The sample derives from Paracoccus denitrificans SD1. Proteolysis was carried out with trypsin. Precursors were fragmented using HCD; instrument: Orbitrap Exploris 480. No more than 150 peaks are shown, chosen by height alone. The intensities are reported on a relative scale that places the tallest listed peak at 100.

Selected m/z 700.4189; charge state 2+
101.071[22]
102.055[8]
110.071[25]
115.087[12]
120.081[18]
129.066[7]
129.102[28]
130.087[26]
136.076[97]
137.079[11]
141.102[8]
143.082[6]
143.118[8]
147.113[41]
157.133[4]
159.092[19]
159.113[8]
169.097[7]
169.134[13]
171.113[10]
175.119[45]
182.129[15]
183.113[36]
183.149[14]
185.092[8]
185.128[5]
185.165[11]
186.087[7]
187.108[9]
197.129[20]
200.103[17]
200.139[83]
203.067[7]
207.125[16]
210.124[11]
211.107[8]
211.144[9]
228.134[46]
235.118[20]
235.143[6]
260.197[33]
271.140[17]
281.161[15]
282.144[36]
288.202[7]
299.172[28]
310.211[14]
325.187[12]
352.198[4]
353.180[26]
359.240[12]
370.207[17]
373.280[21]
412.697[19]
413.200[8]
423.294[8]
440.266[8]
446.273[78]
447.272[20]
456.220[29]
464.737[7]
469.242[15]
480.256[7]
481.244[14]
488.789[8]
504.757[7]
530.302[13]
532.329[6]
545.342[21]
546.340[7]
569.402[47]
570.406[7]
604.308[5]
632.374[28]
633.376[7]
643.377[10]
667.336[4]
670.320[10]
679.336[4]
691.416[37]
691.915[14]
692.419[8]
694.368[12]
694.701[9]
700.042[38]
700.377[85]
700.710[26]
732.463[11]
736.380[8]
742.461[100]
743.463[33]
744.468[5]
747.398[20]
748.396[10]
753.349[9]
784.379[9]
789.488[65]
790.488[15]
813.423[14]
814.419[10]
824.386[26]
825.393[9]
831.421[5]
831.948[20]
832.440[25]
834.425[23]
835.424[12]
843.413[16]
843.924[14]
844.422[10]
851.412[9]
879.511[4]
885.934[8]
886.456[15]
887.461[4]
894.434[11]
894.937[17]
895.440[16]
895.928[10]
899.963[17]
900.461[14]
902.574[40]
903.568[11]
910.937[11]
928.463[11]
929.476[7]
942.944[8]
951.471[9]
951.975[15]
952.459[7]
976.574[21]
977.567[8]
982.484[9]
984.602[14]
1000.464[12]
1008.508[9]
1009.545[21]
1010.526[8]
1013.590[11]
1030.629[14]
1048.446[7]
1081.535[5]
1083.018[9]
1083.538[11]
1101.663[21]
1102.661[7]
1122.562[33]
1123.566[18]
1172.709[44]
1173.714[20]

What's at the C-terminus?
K, that is, lysine.

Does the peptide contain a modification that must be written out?
None to report.

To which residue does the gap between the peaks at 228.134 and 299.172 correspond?
Subtraction gives 71.038, which matches the residue mass of alanine (A) (71.037).

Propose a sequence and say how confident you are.
QVAAQIGYPVIIK
Chance of being right: 99%

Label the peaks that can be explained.
| m/z | ion |
|---|---|
| 101.071 | a1 |
| 115.087 | AA-28 internal |
| 129.102 | y1-18 |
| 130.087 | y1-17 |
| 136.076 | imm Y |
| 137.079 | imm Y+i |
| 143.082 | AA internal |
| 143.118 | VA-28 internal |
| 147.113 | y1 |
| 169.134 | PV-28 internal |
| 171.113 | VA internal |
| 197.129 | PV internal |
| 200.103 | AQ internal |
| 200.139 | a2 |
| 210.124 | b2-18 |
| 211.107 | b2-17 |
| 228.134 | b2 |
| 260.197 | y2 |
| 271.140 | AAQ internal |
| 281.161 | b3-18 |
| 282.144 | b3-17 |
| 299.172 | b3 |
| 310.211 | PVI internal |
| 352.198 | b4-18 |
| 353.180 | b4-17 |
| 370.207 | b4 |
| 373.280 | y3 |
| 423.294 | PVII internal |
| 480.256 | b5-18 |
| 481.244 | b5-17 |
| 569.402 | y5 |
| 570.406 | y5+i |
| 691.416 | parent-18(2+) |
| 691.915 | parent-18(2+)+i |
| 692.419 | parent-18(2+)+2i |
| 732.463 | y6 |
| 789.488 | y7 |
| 790.488 | y7+i |
| 813.423 | b8-18 |
| 814.419 | b8-18+i |
| 902.574 | y8 |
| 1009.545 | b10-18 |
| 1010.526 | b10-17 |
| 1030.629 | y9 |
| 1101.663 | y10 |
| 1102.661 | y10+i |
| 1172.709 | y11 |
| 1173.714 | y11+i |

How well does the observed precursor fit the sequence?
Calculated m/z 700.4190 implies an error of -0.2 ppm.

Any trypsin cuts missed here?
Zero.

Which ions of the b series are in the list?
b2, b3 and b4.